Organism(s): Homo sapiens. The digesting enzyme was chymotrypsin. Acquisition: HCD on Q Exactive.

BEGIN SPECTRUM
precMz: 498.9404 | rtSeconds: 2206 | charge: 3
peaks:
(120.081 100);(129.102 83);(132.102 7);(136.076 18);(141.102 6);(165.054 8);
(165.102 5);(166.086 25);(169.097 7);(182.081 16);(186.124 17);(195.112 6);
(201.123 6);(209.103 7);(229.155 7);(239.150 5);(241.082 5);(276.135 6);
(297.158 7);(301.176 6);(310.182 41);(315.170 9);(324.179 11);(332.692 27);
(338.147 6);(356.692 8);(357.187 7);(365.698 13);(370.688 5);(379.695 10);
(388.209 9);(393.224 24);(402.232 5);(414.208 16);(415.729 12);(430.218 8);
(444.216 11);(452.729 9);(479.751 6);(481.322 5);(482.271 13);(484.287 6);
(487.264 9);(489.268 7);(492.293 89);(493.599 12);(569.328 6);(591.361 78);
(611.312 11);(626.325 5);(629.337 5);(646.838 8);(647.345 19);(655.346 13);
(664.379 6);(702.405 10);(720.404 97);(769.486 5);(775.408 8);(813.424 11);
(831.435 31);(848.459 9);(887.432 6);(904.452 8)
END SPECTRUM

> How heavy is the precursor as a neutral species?
The calculation (m/z − 1.00728) × 3 returns 1493.799 Da.

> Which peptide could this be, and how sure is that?
1. GKKGEFQEVVRAF (0.99)

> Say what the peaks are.
166.086 -> y1; 393.224 -> y3; 492.293 -> y4; 591.361 -> y5; 720.404 -> y6; 848.459 -> y7; 655.346 -> y11++; 186.124 -> b2; 647.345 -> b6; 324.179 -> b6++; 775.408 -> b7; 388.209 -> b7++; 904.452 -> b8; 452.729 -> b8++; 831.435 -> y7-NH3; 415.729 -> y7-H2O++; 489.268 -> y8-H2O++; 646.838 -> y11-NH3++; 169.097 -> b2-NH3; 482.271 -> b5-H2O; 629.337 -> b6-H2O; 379.695 -> b7-NH3++; 887.432 -> b8-NH3; 444.216 -> b8-NH3++; 276.135 -> int. FQ; 484.287 -> int. EVVR; 120.081 -> Imm-F

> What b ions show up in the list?
b2, b6, b7 and b8.

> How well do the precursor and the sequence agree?
The deviation from the calculated m/z of 498.9403 is +0.2 ppm.

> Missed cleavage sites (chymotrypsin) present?
The enzyme failed to cut after F6, giving a count of 1.

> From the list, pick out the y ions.
y1, y3, y4, y5, y6, y7 and y11.